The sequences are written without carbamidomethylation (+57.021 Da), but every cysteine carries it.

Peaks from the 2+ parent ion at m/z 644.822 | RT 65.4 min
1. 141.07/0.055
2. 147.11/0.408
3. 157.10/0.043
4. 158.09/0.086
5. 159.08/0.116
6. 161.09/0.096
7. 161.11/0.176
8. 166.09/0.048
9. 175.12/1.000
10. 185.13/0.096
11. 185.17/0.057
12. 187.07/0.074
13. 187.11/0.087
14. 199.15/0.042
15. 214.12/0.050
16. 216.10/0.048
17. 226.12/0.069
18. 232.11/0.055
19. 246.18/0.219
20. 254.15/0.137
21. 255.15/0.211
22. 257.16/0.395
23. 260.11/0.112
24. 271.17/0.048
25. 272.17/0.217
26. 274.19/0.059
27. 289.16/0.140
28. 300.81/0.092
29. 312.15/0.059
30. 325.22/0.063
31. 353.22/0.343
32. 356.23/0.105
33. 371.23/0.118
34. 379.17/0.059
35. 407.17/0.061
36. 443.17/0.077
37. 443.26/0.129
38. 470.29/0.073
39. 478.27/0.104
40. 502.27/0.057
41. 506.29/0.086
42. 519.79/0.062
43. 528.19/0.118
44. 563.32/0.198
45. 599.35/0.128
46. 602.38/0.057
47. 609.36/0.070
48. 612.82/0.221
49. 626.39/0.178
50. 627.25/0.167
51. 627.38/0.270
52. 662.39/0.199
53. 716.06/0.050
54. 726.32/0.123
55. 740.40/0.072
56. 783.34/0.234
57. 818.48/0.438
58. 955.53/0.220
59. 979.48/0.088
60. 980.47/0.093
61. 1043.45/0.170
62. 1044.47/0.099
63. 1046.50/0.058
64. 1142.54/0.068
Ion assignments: [(147.11, "y1"), (246.18, "y2"), (506.29, "y4"), (563.32, "y5"), (662.39, "y6"), (818.48, "y8"), (955.53, "y9"), (478.27, "y9^2"), (187.07, "b2"), (528.19, "b5"), (627.25, "b6"), (726.32, "b7"), (783.34, "b8"), (1043.45, "b10"), (1142.54, "b11"), (159.08, "a2"), (612.82, "parent-CH4SO^2"), (254.15, "int VGP"), (353.22, "int VVGP")]
Match: DAM[Oxidation]HGVVGPYVK
Conf.: 99%
Calculated monoisotopic mass: 1287.6282 Da; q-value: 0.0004; Observed mass: 1287.629 Da; Termini: one end was not made by the enzyme; Residues whose order the peaks leave open: D1-A2, P9-Y10

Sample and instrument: The sample was taken from Rattus norvegicus. The study asks how long-term dietary disulfiram changes the liver proteome in relation to its anti-obesity effects. Male Sprague-Dawley rats were fed standard diet alone or supplemented with a low or high dose of disulfiram for 12 weeks (8 per group). Livers were analysed by label-free proteomics. Recorded for this sample: strain: Sprague-Dawley; material: liver; treatment: none (standard diet alone); dose: 0 mg/kg body weight; medium: standard diet; time: 12 weeks. The digesting enzyme was trypsin. Instrument: Q Exactive; fragmentation: HCD.